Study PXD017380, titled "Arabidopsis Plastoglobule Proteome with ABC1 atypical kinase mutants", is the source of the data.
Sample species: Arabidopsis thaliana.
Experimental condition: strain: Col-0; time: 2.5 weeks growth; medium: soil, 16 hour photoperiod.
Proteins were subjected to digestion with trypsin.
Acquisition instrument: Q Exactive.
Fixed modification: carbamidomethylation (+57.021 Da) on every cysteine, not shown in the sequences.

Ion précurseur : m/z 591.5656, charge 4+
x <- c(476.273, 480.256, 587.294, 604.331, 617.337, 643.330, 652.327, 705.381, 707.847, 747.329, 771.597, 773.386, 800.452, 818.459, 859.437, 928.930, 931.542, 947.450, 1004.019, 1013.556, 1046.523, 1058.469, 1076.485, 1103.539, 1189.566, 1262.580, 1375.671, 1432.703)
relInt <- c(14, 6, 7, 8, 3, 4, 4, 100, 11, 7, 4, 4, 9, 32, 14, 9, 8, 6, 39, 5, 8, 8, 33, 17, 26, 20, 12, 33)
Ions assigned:
| m/z | ion |
|---|---|
| 476.273 | y4+ |
| 604.331 | y5+ +Q |
| 705.381 | y6+ +T |
| 818.459 | y7+ +I |
| 931.542 | y8+ +L |
| 1004.019 | y18++ |
| 1103.539 | b11+ |
| 652.327 | b13++ +IS |
| 1432.703 | b14+ +E |
| 773.386 | b15++ +L |
| 587.294 | y5-NH3+ |
| 800.452 | y7-H2O+ |
| 643.330 | b13-H2O++ |
| 707.847 | b14-H2O++ |
Peptide candidates: {"GLSVSSDTRAEISELITQLESK": "90%"}
PTMs: none; Calculated monoisotopic mass: 2362.2227 Da; Error: +4.5 ppm; Bond coverage: 8 of 21; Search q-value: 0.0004; Protein match: Probable plastid-lipid-associated protein 1, chloroplastic (PAP1, O81439); Taxon: Arabidopsis thaliana; Neutral mass: 2362.233 Da